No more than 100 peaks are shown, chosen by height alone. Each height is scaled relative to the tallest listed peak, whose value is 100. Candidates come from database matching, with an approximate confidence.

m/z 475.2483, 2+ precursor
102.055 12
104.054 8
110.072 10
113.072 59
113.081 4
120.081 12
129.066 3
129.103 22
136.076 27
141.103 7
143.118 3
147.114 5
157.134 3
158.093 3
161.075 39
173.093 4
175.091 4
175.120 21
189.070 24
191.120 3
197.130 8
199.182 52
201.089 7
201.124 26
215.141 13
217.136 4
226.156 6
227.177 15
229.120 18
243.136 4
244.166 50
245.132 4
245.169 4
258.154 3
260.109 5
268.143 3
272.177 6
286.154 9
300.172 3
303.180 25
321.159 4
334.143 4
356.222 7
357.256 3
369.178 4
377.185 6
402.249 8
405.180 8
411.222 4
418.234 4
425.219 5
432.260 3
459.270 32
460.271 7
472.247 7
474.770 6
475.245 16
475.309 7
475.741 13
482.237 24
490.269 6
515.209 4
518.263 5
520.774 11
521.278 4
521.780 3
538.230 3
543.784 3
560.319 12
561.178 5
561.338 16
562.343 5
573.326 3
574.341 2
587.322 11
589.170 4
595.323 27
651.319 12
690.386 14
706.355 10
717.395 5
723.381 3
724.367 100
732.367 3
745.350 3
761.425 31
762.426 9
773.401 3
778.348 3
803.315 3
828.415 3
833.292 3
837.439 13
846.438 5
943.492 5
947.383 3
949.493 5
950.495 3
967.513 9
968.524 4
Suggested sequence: GMAEGFIPK (prob. 99%)
Precursor mass error: +8.6 ppm
Share of listed intensity explained: 28%
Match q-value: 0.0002
From protein: Prepilin-type N-terminal cleavage/methylation domain protein (DEACI_1539, A0A8S0XBT5)
Protein positions: 100-108
Neutral mass: 948.482 Da
Ion assignments: 102.055 -> imm E, 104.054 -> imm M, 120.081 -> imm F, 129.103 -> y1-18, 147.114 -> y1, 161.075 -> a2, 189.070 -> b2, 226.156 -> y2-18, 244.166 -> y2, 245.169 -> y2 13C, 260.109 -> b3, 334.143 -> EGF internal, 357.256 -> y3, 405.180 -> AEGF internal, 475.245 -> precursor^2, 561.338 -> y5, 562.343 -> y5 13C, 690.386 -> y6, 761.425 -> y7, 762.426 -> y7 13C, 949.493 -> precursor, 950.495 -> precursor 13C
Looks chimeric with: LIEIGSYR, 2+, precursor 475.77. Ions: 175.120 -> y1, 227.177 -> b2, 356.222 -> b3, 425.219 -> y3, 482.237 -> y4, 595.323 -> y5, 724.367 -> y6

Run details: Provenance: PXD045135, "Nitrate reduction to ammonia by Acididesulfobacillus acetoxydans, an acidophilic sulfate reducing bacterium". The sample was obtained from Acididesulfobacillus acetoxydans. The protease used was trypsin. Tandem mass spectra were obtained on Orbitrap Exploris 480 by means of HCD fragmentation.